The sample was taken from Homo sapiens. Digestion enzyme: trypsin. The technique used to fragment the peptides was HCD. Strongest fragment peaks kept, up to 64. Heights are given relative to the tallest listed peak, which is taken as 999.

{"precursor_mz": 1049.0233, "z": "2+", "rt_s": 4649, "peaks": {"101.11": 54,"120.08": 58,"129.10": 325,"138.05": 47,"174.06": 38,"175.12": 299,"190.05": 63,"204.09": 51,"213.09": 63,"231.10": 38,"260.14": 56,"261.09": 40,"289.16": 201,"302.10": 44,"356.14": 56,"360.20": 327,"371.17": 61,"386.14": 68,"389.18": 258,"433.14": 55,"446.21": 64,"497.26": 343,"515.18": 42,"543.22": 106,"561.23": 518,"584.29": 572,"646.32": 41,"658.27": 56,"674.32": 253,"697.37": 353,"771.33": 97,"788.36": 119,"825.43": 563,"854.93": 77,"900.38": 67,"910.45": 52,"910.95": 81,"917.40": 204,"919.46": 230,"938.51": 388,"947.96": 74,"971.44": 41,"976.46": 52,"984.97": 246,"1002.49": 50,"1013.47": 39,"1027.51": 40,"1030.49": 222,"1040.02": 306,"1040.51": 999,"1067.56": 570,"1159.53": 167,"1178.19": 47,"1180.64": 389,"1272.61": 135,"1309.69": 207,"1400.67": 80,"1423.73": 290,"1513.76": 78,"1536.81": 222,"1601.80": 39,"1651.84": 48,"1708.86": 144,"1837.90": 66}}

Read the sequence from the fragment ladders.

The precursor ion (m/z 1049.0233, charge 2+) has a neutral mass of 2096.032 Da.

y ions read from the C-terminal end; the starting point is water plus a proton (19.018):
y1 175.12: +156.10 = R
y2 289.16: +114.04 = N
y3 360.20: +71.04 = A
y4 497.26: +137.06 = H
y5 584.29: +87.03 = S
y6 697.37: +113.08 = L/I
y7 825.43: +128.06 = Q
y8 938.51: +113.08 = L/I
y9 1067.56: +129.05 = E
y10 1180.64: +113.08 = L/I
y11 1309.69: +129.05 = E
y12 1423.73: +114.04 = N
y13 1536.81: +113.08 = L/I
y14 1651.84: +115.03 = D
y15 1708.86: +57.02 = G
y16 1837.90: +129.04 = E
Intact peptide (MH+) less the final y ion: 259.14 = a gap (could be K + M, in either order)

From the N-terminus, the b series, with one proton (1.007) as its origin:
b2 260.14: +259.13 = a gap (could be K + M, in either order)
b3 389.18: +129.04 = E
b4 446.21: +57.03 = G
b5 561.23: +115.02 = D
b6 674.32: +113.09 = L/I
b7 788.36: +114.04 = N
b8 917.40: +129.04 = E
b9 1030.49: +113.09 = L/I
b10 1159.53: +129.04 = E
b11 1272.61: +113.08 = L/I
b12 1400.67: +128.06 = Q
b13 1513.76: +113.09 = L/I

These singly charged ions give only part of the sequence: <gap 259.13>EGDLNELELQLSHANR. L is written for L/I.

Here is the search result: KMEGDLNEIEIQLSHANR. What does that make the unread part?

KM accounts for the 259.13 gap (calc. 259.135).
The peptide's calculated mass is 2096.032 Da.

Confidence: very strong
Peaks accounted for: 175.12 -> y1 | 289.16 -> y2 | 360.20 -> y3 | 497.26 -> y4 | 584.29 -> y5 | 697.37 -> y6 | 825.43 -> y7 | 938.51 -> y8 | 1067.56 -> y9 | 1180.64 -> y10 | 1309.69 -> y11 | 1423.73 -> y12 | 1536.81 -> y13 | 1651.84 -> y14 | 1708.86 -> y15 | 854.93 -> y15²⁺ | 1837.90 -> y16 | 919.46 -> y16²⁺ | 984.97 -> y17²⁺ | 260.14 -> b2 | 389.18 -> b3 | 446.21 -> b4 | 561.23 -> b5 | 674.32 -> b6 | 788.36 -> b7 | 917.40 -> b8 | 1030.49 -> b9 | 1159.53 -> b10 | 1272.61 -> b11 | 1400.67 -> b12 | 1513.76 -> b13 | 910.45 -> y16-H2O²⁺ | 910.95 -> y16-NH3²⁺ | 976.46 -> y17-NH3²⁺ | 371.17 -> b3-H2O | 543.22 -> b5-H2O | 771.33 -> b7-NH3 | 900.38 -> b8-NH3 | 1013.47 -> b9-NH3 | 101.11 -> a1 | 646.32 -> a6 | 1002.49 -> a9 | 1040.02 -> precursor-H2O²⁺ | 1040.51 -> precursor-NH3²⁺ | 261.09 -> internal ME | 302.10 -> internal EGD | 433.14 -> internal MEGD